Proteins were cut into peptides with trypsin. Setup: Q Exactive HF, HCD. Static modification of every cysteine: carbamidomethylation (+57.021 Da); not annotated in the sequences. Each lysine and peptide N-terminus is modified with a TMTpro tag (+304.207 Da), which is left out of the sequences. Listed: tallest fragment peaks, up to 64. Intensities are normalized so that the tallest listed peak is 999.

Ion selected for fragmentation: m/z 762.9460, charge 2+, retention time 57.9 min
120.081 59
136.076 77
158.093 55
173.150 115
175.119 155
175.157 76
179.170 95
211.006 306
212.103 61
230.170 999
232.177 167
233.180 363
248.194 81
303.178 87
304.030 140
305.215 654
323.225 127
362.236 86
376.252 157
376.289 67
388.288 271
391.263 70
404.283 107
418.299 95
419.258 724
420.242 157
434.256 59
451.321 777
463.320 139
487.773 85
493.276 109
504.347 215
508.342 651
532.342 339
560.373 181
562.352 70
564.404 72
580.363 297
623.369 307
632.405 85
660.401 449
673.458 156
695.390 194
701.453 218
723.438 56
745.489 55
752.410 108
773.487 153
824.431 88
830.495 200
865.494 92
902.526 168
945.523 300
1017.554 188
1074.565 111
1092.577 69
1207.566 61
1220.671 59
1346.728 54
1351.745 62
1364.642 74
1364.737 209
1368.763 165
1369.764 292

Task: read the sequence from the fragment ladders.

The precursor is at m/z 762.9460, its charge is 2+, and its neutral mass is 1523.877 Da.

y ladder, starting at 19.018 for water plus a proton, read from the C-terminus:
y1 451.321: +432.303 = K(+304.21)
y2 508.342: +57.021 = G
y3 623.369: +115.027 = D
y4 752.410: +129.041 = E
y5 865.494: +113.084 = L/I
From the last y ion to the whole peptide (MH+): 659.39 = a gap, not read here

b fragments, read from the N-terminus, starting with one proton (1.007):
b1 419.258: +418.251 = N with the terminal +304.21
b2 532.342: +113.084 = L/I
b3 660.401: +128.059 = Q
b4 773.487: +113.086 = L/I
b5 902.526: +129.039 = E
b6 1017.554: +115.028 = D
Subtracting water and the last b ion from MH+: 489.32 = maybe G + K(+304.21); order not shown

Match: NIQLEDGK, calculated mass 1523.880 Da. Caveat: nothing in these steps tells L from I.

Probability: 95%
Ions assigned:
ion	m/z
y1	451.321
y2	508.342
y3	623.369
y4	752.410
y5	865.494
b1	419.258
b2	532.342
b3	660.401
b4	773.487
b5	902.526
b6	1017.554
a1	391.263
a2	504.347
a3	632.405
a4	745.489
cleaved tag	305.215